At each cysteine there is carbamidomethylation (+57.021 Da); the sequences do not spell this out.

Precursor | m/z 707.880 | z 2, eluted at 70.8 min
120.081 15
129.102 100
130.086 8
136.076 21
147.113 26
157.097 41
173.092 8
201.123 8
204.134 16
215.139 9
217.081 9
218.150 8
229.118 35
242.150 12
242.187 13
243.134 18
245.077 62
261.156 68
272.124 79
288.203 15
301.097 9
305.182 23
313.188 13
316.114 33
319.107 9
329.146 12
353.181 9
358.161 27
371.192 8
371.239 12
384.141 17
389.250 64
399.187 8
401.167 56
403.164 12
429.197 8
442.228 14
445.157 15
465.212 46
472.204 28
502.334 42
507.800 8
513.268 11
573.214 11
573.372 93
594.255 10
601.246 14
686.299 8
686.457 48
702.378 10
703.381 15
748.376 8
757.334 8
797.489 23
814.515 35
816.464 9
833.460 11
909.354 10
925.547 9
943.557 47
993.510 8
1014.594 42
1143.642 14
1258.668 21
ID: [Carbamyl]-LDEAEQLALKGGK
Confidence in the match: toss-up, 50%
Competing matches: [Carbamyl]-LDEAEQIALKGGK - toss-up, 50%
Measured neutral mass: 1413.745 Da
Peak assignments (best match): 129.102 a1; 130.086 y1-17; 147.113 y1; 157.097 b1; 204.134 y2; 217.081 internal-DE-28; 242.150 internal-QL; 242.187 internal-LK; 245.077 internal-DE; 261.156 y3; 272.124 b2; 313.188 internal-QLA; 316.114 internal-DEA; 329.146 internal-AEQ; 353.181 internal-EQL-18; 371.192 internal-EQL; 371.239 y4-18; 389.250 y4; 401.167 b3; 442.228 internal-AEQL; 445.157 internal-DEAE; 472.204 b4; 502.334 y5; 507.800 y10^2+; 573.372 y6; 601.246 b5; 686.457 y7; 797.489 y8-17; 814.515 y8; 925.547 y9-18; 943.557 y9; 1014.594 y10; 1143.642 y11; 1258.668 y12

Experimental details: Species: Homo sapiens. Sample conditions: clinical group: histologically normal; time: fetal; material: heart; extract: basic reversed-phase peptide fractionation; method: basic reversed-phase fractionation, LTQ Orbitrap Elite; fraction: 12. Peptides were generated by digestion with trypsin. Fragmentation | HCD.